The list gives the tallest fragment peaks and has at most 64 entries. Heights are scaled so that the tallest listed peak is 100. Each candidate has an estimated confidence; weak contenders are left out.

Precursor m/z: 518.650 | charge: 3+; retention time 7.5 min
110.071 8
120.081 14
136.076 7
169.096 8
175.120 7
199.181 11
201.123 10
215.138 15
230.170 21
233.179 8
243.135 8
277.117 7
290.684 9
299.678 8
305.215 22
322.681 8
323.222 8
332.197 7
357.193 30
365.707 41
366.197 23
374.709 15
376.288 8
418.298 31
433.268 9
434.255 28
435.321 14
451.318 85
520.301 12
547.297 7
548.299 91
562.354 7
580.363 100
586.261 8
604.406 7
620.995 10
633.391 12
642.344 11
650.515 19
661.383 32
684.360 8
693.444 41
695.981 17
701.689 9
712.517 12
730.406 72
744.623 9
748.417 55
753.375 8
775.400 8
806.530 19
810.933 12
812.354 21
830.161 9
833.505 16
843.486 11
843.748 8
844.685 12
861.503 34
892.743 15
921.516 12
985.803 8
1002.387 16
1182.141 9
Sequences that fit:
  (+304.21)-ENISLLEK(+304.21)	very strong
Molecular formula: C57[13C]14H122N12[15N]4O21
Calculated mass: 1552.9322 Da
Cleavages seen: 7 of 7
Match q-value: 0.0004
Peaks accounted for: 201.123 = internal IS | 215.138 = internal LE-CO | 243.135 = internal LE | 290.684 = y2 2+ | 305.215 = intact tag | 434.255 = b1 | 451.318 = y1 | 520.301 = a2 | 548.299 = b2 | 562.354 = y2-H2O | 580.363 = y2 | 633.391 = a3 | 661.383 = b3 | 693.444 = y3 | 730.406 = b4-H2O | 748.417 = b4 | 806.530 = y4 | 833.505 = a5 | 843.486 = b5-H2O | 861.503 = b5

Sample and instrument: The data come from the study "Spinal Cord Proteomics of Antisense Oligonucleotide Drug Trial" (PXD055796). The biological source of the sample is Homo sapiens. Peptides were generated by digestion with trypsin. Instrument: Orbitrap Astral, HCD.